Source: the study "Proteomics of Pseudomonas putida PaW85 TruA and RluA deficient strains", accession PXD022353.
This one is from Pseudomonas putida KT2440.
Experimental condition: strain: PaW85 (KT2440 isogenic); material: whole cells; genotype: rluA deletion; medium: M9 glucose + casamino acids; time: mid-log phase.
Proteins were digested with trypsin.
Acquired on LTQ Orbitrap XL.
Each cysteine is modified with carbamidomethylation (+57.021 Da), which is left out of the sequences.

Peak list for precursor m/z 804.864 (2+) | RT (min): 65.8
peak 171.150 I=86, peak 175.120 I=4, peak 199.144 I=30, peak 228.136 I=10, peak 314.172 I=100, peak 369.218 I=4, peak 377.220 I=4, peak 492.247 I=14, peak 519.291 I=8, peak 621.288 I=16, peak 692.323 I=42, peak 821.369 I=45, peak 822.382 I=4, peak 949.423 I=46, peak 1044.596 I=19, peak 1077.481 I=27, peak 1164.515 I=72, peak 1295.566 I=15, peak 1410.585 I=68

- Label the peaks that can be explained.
  175.120 -> y1, 377.220 -> y3, 492.247 -> y4, 621.288 -> y5, 692.323 -> y6, 821.369 -> y7, 949.423 -> y8, 1077.481 -> y9, 1164.515 -> y10, 1295.566 -> y11, 1410.585 -> y12, 199.144 -> b2, 314.172 -> b3, 171.150 -> a2

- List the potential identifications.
  VVDMSQQEAEDTTR, secure

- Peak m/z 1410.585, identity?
  m/z 1410.585 represents y12, namely the last 12 residues (DMSQQEAEDTTR), charge 1+.

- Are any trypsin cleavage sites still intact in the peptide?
  No site was missed.

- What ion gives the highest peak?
  m/z 314.172, ion b3, the first 3 residues (VVD), charge 1+.